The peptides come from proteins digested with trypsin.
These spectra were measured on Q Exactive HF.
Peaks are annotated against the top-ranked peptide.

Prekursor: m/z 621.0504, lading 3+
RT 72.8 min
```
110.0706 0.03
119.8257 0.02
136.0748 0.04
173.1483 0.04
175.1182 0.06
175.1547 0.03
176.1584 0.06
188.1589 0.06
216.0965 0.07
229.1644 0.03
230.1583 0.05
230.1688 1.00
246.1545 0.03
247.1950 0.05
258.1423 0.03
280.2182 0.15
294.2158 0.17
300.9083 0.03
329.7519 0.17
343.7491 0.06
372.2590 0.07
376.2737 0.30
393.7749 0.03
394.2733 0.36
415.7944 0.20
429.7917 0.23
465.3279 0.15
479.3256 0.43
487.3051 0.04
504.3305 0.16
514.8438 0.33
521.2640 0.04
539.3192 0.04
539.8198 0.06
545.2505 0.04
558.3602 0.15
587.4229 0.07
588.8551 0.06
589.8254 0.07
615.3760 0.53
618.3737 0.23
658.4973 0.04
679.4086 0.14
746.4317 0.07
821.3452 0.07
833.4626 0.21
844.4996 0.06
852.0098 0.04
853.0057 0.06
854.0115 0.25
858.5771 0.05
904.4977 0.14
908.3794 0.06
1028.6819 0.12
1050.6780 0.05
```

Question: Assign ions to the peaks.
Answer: 376.2737 y1 +K(+229.16); 504.3305 y2 +Q; 618.3737 y3 +N; 746.4317 y4 +Q; 833.4626 y5 +S; 904.4977 y6 +A; 587.4229 b1 +(+229.16)-K(+229.16); 294.2158 b1(2+); 343.7491 b2(2+) +V; 394.2733 b3(2+) +T; 858.5771 b4 +A; 429.7917 b4(2+); 479.3256 b5(2+) +V; 1028.6819 b6 +A; 514.8438 b6(2+); 558.3602 b7(2+) +S; 679.4086 b9(2+) +QN; 487.3051 y2-NH3; 658.4973 a2; 615.3760 precursor-NH3(3+); 216.0965 internal SQ; 258.1423 internal VAS; 230.1688 tag ion

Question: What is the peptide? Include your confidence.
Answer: (+229.16)-K(+229.16)VTAVASQNQK(+229.16)
Confidence: 99%

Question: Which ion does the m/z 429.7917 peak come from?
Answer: m/z: 429.7917 | Ion: b4(2+) | Description: the first 4 residues (KVTA), charge 2+

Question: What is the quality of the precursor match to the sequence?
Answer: Calculation gives m/z 621.0540, hence an error of -5.8 ppm.

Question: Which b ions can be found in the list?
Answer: b1, b2, b3, b4, b5, b6, b7 and b9.